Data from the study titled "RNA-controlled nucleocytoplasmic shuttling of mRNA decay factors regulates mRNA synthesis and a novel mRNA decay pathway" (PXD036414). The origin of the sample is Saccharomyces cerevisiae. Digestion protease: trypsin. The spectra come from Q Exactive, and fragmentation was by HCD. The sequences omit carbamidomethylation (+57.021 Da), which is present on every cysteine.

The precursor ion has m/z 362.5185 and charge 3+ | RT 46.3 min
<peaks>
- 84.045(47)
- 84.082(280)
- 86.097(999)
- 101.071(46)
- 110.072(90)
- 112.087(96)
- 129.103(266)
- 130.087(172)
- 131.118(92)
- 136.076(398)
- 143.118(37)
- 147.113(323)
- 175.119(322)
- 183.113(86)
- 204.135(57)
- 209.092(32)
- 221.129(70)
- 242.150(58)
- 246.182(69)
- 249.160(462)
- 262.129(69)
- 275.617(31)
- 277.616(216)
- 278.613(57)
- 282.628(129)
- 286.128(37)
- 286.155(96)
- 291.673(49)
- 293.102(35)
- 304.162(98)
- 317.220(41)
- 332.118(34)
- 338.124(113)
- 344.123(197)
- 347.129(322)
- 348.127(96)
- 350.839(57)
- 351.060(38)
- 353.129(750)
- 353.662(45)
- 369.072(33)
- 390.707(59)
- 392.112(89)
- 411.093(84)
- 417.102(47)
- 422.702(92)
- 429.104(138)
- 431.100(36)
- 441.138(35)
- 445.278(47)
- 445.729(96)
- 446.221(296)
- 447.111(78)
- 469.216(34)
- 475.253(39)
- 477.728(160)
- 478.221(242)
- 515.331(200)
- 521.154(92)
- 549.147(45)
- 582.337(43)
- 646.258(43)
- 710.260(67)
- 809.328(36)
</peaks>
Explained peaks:
immonium Q-NH3: 84.045
immonium K-NH3: 84.082
immonium L/I: 86.097
immonium Q: 101.071
immonium H: 110.072
y1-H2O: 129.103
y1-NH3: 130.087
y1: 147.113
b2: 242.150
y2: 246.182
y5++: 291.673
y3: 317.220
y7-CH4SO++: 390.707
y7++: 422.702
y4: 445.278
y8-H2O++: 477.728
y8-NH3++: 478.221
y5: 582.337
Matches:
- LQM[+15.9949]DHQAVK: 99%
Mods: oxidation on M3
Chemical formula: C45H76N14O15S
Intensity explained: 36%
Bond coverage: 6 of 8
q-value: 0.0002
Protein match: 5'-3' exoribonuclease 1 (XRN1, P22147)
Position in protein: 972-980
Observed mass: 1084.534 Da
Order not fixed by the main ion series: L1-Q2, M3-D4